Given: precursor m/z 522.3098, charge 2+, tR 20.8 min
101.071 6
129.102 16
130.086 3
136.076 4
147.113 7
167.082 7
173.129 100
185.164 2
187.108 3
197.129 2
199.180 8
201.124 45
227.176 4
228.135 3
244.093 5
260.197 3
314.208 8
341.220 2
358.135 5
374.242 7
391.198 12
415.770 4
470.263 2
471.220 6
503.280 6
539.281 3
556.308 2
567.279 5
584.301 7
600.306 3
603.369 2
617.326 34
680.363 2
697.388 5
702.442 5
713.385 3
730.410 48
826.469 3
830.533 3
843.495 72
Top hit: TVILNENIK (confident, 99%)
PTMs: none | Calculated monoisotopic mass: 1042.6023 Da | Intensity explained: 84% | From protein: Metallopeptidase family M24:Xaa-Pro dipeptidase/Xaa-Pro aminopeptidase (MMP1204, Q6LXY9) | Protein positions: 216-224 | Protein's organism: Methanococcus maripaludis | Order taken from the database: T1-V2
Assigned peaks: y(1) 147.113 | y(2) 260.197 | y(3) 374.242 | y(4) 503.280 | y(5) 617.326 | y(6) 730.410 | y(7) 843.495 | b(2) 201.124 | b(3) 314.208 | y(1)-18 129.102 | y(1)-17 130.086 | y(6)-17 713.385 | y(7)-17 826.469 | a(2) 173.129 | internal-IL-28 199.180 | internal-IL 227.176 | internal-LN 228.135 | internal-NE 244.093 | internal-ILN 341.220 | internal-NEN 358.135 | internal-ILNE 470.263 | internal-LNEN 471.220

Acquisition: Organisms in this study: Nitratidesulfovibrio vulgaris str. Hildenborough and Methanococcus maripaludis S2. Experimental condition: treatment: monoculture; material: whole cells; medium: CCMA medium, anaerobic, 37 °C; time: stationary phase. Proteins were cut into peptides with trypsin. Instrument and fragmentation method: Orbitrap Exploris 480, HCD.